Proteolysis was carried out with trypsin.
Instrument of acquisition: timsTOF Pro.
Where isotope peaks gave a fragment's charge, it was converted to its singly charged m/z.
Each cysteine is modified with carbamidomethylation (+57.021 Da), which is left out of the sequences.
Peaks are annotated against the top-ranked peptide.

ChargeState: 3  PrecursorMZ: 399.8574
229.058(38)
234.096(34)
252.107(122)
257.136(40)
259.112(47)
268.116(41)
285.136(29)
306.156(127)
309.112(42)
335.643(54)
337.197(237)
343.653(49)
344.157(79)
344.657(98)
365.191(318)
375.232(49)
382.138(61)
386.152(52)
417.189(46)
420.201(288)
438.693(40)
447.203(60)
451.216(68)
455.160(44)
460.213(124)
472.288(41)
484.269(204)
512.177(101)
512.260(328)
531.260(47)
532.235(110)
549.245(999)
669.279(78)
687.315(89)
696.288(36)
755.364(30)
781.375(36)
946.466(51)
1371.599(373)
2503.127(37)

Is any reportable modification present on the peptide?
No.

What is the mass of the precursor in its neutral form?
Neutral mass = 3 × (m/z − 1.00728) = 1196.550 Da.

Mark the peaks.
b3-H2O = 234.096 | b3 = 252.107 | y2 = 306.156 | a4 = 337.197 | y5²⁺ = 343.653 | b4 = 365.191 | y6²⁺ = 417.189 | y3 = 420.201 | a5 = 484.269 | b5 = 512.260 | y4 = 549.245 | y5-NH3 = 669.279 | y7 = 946.466

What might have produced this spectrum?
#1 HGGLFHENMR: 0.99

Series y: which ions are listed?
y2, y3, y4, y5, y6 and y7.

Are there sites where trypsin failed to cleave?
Zero missed sites.

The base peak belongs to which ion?
What appears at m/z 549.245 is y4, namely the last 4 residues (ENMR), charge 1+.